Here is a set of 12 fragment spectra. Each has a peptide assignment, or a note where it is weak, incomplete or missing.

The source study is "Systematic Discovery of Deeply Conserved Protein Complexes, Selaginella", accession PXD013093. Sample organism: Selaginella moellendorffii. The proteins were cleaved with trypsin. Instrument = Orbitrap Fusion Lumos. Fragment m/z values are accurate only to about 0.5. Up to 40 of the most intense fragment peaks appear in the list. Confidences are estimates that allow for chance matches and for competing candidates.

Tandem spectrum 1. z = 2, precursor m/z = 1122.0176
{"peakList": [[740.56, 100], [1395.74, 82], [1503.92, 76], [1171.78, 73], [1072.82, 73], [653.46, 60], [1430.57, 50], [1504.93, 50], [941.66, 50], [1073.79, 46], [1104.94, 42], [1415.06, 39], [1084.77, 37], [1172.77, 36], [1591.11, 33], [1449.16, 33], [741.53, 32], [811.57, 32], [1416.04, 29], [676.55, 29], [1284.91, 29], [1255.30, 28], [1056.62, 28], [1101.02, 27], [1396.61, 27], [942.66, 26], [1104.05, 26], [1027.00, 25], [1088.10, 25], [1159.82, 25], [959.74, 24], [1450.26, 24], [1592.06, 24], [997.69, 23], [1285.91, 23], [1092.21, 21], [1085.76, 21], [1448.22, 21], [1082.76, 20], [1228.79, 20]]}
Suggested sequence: [Acetyl]-ASSDQDVTLLSSWASPFSM[Oxidation]R (fairly high)
Bond coverage: 7 of 19
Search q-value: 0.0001
Taxon: Selaginella moellendorffii
Neutral mass: 2242.021 Da
Fragment assignments:
m/z 653.46: y5+
m/z 740.56: y6+
m/z 741.53: y6+ isotope
m/z 811.57: y7+
m/z 941.66: b9-H2O+
m/z 959.74: b9+
m/z 997.69: y8+
m/z 1072.82: b10+
m/z 1073.79: b10+ isotope
m/z 1084.77: y9+
m/z 1085.76: y9+ isotope
m/z 1159.82: b11+
m/z 1171.78: y10+
m/z 1172.77: y10+ isotope
m/z 1228.79: b12-H2O+
m/z 1284.91: y11+
m/z 1285.91: y11+ isotope
m/z 1503.92: b14+
m/z 1504.93: b14+ isotope
m/z 1591.11: b15+
m/z 1592.06: b15+ isotope

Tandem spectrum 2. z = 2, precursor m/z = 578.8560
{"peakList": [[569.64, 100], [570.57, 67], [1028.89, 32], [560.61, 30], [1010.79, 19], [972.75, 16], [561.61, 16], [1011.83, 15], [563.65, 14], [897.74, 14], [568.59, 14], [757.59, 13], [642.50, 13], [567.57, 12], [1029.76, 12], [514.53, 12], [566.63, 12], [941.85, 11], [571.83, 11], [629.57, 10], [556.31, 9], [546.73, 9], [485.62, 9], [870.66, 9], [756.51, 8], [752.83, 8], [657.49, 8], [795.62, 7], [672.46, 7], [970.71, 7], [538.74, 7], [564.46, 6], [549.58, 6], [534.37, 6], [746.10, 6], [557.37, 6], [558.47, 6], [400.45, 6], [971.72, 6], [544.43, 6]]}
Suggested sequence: KSAIQAVQAIK (high)
Bond coverage: 7 of 10
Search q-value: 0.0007
Neutral mass: 1155.697 Da
Fragment assignments:
m/z 400.45: b4+
m/z 569.64: precursor-H2O++
m/z 629.57: y6+
m/z 757.59: y7+
m/z 870.66: y8+
m/z 897.74: b9+
m/z 941.85: y9+
m/z 1010.79: b10+
m/z 1011.83: b10+ isotope
m/z 1028.89: y10+
m/z 1029.76: y10+ isotope

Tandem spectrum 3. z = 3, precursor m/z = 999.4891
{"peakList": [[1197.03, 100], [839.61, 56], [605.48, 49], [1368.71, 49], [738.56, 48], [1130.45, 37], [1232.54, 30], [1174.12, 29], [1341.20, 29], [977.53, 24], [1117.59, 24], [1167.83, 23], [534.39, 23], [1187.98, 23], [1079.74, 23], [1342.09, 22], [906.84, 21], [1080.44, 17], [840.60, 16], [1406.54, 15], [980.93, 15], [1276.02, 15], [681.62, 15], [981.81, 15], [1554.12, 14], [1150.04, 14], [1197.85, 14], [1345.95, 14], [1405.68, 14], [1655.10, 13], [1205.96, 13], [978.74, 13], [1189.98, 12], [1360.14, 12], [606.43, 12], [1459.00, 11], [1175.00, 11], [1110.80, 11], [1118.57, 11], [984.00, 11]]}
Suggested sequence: NFPFVPGLEGMGVIEELGDGVTGFSSGQR (fairly high)
Bond coverage: 9 of 28
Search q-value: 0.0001
Taxon: Selaginella moellendorffii
Neutral mass: 2995.445 Da
Fragment assignments:
m/z 534.39: y5+
m/z 605.48: b5+
m/z 606.43: b5+ isotope
m/z 681.62: y6+
m/z 738.56: y7+
m/z 839.61: y8+
m/z 840.60: y8+ isotope
m/z 906.84: b17-H2O++
m/z 1079.74: b21++
m/z 1110.80: y11+ or y22-H2O++
m/z 1130.45: b22++
m/z 1167.83: y12+
m/z 1187.98: y24-H2O++
m/z 1197.03: y24++
m/z 1232.54: b24++
m/z 1276.02: b25++
m/z 1345.95: b13+
m/z 1459.00: b14+

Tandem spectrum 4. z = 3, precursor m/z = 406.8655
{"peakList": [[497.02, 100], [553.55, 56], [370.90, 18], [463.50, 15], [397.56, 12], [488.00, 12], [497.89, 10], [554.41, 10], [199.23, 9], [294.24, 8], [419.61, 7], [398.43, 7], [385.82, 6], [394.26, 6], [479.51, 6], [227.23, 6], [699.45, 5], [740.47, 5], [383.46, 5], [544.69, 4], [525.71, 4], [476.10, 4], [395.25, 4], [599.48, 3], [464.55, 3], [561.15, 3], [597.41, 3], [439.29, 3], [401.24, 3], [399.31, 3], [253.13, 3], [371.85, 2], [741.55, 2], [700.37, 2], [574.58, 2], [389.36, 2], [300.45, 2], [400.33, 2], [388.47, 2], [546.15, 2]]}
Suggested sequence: LLDHPSFDM[Oxidation]K (fairly high)
Bond coverage: 5 of 9
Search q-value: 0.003
Neutral mass: 1217.575 Da
Fragment assignments:
m/z 199.23: a2+
m/z 227.23: b2+
m/z 294.24: y2+
m/z 370.90: y6++
m/z 439.29: y7++
m/z 463.50: b8++
m/z 479.51: b4+
m/z 488.00: y8-H2O++
m/z 497.02: y8++
m/z 553.55: y9++
m/z 740.47: y6+
m/z 741.55: y6+ isotope

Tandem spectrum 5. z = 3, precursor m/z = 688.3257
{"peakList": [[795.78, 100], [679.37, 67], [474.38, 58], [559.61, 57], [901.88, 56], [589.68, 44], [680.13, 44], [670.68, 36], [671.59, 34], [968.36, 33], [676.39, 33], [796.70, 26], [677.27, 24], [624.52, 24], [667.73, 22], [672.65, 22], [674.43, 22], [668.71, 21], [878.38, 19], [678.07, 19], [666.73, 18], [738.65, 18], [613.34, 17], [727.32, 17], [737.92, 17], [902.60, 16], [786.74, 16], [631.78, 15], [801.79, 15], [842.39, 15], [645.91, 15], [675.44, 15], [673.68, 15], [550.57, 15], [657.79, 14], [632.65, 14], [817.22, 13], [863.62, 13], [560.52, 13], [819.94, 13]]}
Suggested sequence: KPADWEDKEYLVDPDDK (low); or KPADWEDKEYIVDPDDK (low)
Mass alone cannot separate the I and L versions.
Neutral mass: 2061.955 Da
Fragment assignments under the best match:
m/z 474.38: y4+
m/z 550.57: b9++
m/z 589.68: y14+++ or y5+
m/z 631.78: b10++
m/z 645.91: y16+++
m/z 727.32: b6+
m/z 737.92: b12++
m/z 795.78: b13++
m/z 842.39: b7+
m/z 901.88: b15++
m/z 968.36: y16++

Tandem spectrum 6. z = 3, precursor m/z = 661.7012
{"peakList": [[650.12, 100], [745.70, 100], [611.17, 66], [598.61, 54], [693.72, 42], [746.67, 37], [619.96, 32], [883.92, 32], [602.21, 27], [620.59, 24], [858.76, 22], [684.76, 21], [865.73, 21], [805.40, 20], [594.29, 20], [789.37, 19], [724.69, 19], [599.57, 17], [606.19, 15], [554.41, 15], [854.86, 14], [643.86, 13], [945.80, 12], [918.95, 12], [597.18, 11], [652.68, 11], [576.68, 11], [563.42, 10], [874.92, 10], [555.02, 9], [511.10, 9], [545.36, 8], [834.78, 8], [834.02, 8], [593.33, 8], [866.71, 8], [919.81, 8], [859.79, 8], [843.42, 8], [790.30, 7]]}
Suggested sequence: GLHVITQDSSSLFPLAVAK (fairly high)
Bond coverage: 6 of 18
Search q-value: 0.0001
Neutral mass: 1982.082 Da
Fragment assignments:
m/z 511.10: b10-H2O++
m/z 563.42: b11++
m/z 598.61: y6+
m/z 599.57: y6+ isotope
m/z 611.17: b12-H2O++
m/z 619.96: b12++
m/z 693.72: b13++
m/z 745.70: y7+
m/z 746.67: y7+ isotope
m/z 789.37: y15++
m/z 858.76: y8+
m/z 859.79: y8+ isotope
m/z 883.92: b17++
m/z 945.80: y9+

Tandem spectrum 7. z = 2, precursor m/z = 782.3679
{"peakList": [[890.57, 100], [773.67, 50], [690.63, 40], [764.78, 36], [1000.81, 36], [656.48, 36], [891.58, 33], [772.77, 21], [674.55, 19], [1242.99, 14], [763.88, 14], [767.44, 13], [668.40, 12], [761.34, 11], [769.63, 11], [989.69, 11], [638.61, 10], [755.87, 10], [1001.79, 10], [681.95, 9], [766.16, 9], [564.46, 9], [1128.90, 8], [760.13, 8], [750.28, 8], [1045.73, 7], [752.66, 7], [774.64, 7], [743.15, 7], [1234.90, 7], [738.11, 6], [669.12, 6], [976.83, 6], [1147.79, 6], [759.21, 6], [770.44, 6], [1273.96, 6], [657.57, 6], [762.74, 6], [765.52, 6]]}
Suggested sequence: VETSGTVPWDSGNSK (fairly high)
Bond coverage: 5 of 14
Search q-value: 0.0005
Neutral mass: 1562.721 Da
Fragment assignments:
m/z 656.48: b7-H2O+
m/z 657.57: b7-H2O+ isotope
m/z 668.40: y13++
m/z 674.55: b7+
m/z 773.67: precursor-H2O++
m/z 890.57: y8+
m/z 891.58: y8+ isotope
m/z 989.69: y9+
m/z 1147.79: y11+
m/z 1234.90: y12+

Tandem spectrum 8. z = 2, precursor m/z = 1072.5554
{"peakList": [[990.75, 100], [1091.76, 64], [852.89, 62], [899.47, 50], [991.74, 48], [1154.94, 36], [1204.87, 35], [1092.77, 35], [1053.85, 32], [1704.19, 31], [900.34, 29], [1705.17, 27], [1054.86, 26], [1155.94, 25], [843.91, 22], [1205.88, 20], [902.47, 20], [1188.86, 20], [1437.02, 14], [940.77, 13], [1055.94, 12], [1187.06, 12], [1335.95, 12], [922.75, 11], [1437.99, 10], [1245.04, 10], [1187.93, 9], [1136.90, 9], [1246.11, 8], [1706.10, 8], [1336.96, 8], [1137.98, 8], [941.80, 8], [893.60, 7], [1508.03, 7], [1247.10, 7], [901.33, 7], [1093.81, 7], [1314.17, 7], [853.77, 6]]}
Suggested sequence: DLIVPVATMLTPNQFEAER (fairly high)
Bond coverage: 8 of 18
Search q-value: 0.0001
Neutral mass: 2143.096 Da
Fragment assignments:
m/z 843.91: y15-H2O++
m/z 852.89: y15++
m/z 893.60: y7+
m/z 922.75: b9-H2O+
m/z 940.77: b9+
m/z 941.80: b9+ isotope
m/z 990.75: y8+
m/z 991.74: y8+ isotope
m/z 1053.85: b10+
m/z 1054.86: b10+ isotope
m/z 1091.76: y9+
m/z 1092.77: y9+ isotope
m/z 1136.90: b11-H2O+
m/z 1137.98: b11-H2O+ isotope
m/z 1154.94: b11+
m/z 1155.94: b11+ isotope
m/z 1204.87: y10+
m/z 1205.88: y10+ isotope
m/z 1335.95: y11+
m/z 1336.96: y11+ isotope
m/z 1437.02: y12+
m/z 1437.99: y12+ isotope
m/z 1508.03: y13+
m/z 1704.19: y15+
m/z 1705.17: y15+ isotope

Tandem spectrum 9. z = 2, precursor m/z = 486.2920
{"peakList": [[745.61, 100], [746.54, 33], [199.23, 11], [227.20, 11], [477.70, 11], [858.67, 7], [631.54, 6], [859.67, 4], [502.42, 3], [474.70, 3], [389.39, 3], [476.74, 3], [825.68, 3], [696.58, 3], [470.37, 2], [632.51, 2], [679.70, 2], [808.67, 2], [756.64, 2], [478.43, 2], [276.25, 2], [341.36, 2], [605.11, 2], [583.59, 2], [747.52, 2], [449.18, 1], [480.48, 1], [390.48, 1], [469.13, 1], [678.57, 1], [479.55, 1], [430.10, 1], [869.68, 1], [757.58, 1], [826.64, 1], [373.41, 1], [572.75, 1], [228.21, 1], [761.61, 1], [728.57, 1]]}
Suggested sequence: LLNELLEK (high)
Bond coverage: 7 of 7
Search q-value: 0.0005
Neutral mass: 970.569 Da
Fragment assignments:
m/z 199.23: a2+
m/z 227.20: b2+
m/z 276.25: y2+
m/z 389.39: y3+
m/z 470.37: b4+
m/z 477.70: precursor-H2O++
m/z 502.42: y4+
m/z 631.54: y5+
m/z 632.51: y5+ isotope
m/z 696.58: b6+
m/z 745.61: y6+
m/z 746.54: y6+ isotope
m/z 808.67: b7-NH3+
m/z 825.68: b7+
m/z 826.64: b7+ isotope
m/z 858.67: y7+
m/z 859.67: y7+ isotope

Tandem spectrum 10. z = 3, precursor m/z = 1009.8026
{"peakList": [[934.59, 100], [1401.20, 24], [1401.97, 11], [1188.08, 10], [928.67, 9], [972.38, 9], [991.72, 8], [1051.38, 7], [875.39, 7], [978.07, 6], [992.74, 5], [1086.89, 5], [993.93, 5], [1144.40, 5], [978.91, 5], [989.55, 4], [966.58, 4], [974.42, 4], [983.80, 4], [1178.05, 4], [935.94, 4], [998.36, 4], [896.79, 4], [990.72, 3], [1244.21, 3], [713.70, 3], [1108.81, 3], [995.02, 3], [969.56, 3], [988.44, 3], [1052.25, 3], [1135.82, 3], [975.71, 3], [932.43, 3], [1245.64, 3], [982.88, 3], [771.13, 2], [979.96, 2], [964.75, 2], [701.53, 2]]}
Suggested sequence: NLPSELSDAGTSTVDDPSHPQSIEDIM[Oxidation]R (fairly high)
Bond coverage: 3 of 27
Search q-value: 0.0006
Taxon: Selaginella moellendorffii
Neutral mass: 3026.386 Da
Fragment assignments:
m/z 928.67: y16++
m/z 972.38: y17++
m/z 989.55: y8-H2O+
m/z 990.72: y8-H2O+ isotope
m/z 1244.21: y23++

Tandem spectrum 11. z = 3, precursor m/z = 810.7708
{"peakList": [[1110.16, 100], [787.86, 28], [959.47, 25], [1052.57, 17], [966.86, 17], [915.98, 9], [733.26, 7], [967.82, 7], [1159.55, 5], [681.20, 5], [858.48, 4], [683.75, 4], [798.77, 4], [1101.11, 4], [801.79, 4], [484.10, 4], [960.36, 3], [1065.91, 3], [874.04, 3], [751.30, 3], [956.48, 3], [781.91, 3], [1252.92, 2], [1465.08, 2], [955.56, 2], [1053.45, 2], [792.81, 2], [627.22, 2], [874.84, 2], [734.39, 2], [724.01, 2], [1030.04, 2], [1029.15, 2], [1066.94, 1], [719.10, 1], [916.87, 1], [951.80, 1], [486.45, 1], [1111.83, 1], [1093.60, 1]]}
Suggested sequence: IVDWSDITNAHIVPGPGIIDGLK (fairly high)
Bond coverage: 8 of 22
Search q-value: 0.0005
Taxon: Selaginella moellendorffii
Neutral mass: 2429.291 Da
Fragment assignments:
m/z 484.10: y10++
m/z 683.75: b12++
m/z 733.26: b13++
m/z 751.30: y15++
m/z 858.48: y17++
m/z 915.98: y18++
m/z 959.47: y19++
m/z 966.86: y10+
m/z 967.82: y10+ isotope
m/z 1065.91: y11+
m/z 1066.94: y11+ isotope
m/z 1159.55: y22++
m/z 1252.92: b11+
m/z 1465.08: b13+

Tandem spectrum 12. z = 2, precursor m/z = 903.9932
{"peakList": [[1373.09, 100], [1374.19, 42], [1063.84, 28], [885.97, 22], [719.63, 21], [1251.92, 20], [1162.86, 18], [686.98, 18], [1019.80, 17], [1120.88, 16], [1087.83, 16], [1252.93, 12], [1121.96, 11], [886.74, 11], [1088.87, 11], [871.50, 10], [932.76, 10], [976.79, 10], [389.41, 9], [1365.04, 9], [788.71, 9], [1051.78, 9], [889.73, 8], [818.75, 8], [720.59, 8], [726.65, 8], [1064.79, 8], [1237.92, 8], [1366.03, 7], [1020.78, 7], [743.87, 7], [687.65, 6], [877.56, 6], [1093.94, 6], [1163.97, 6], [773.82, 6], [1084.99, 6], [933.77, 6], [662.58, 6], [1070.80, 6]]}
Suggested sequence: YGTIPIVSSTGGLVDTVK (fairly high)
Bond coverage: 7 of 17
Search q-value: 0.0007
Taxon: Selaginella moellendorffii
Neutral mass: 1805.972 Da
Fragment assignments:
m/z 686.98: y14++
m/z 726.65: b7-H2O+
m/z 743.87: y15++
m/z 788.71: y8+
m/z 889.73: y9+
m/z 976.79: y10+
m/z 1019.80: b10+
m/z 1020.78: b10+ isotope
m/z 1063.84: y11+
m/z 1064.79: y11+ isotope
m/z 1162.86: y12+
m/z 1163.97: y12+ isotope
m/z 1373.09: y14+
m/z 1374.19: y14+ isotope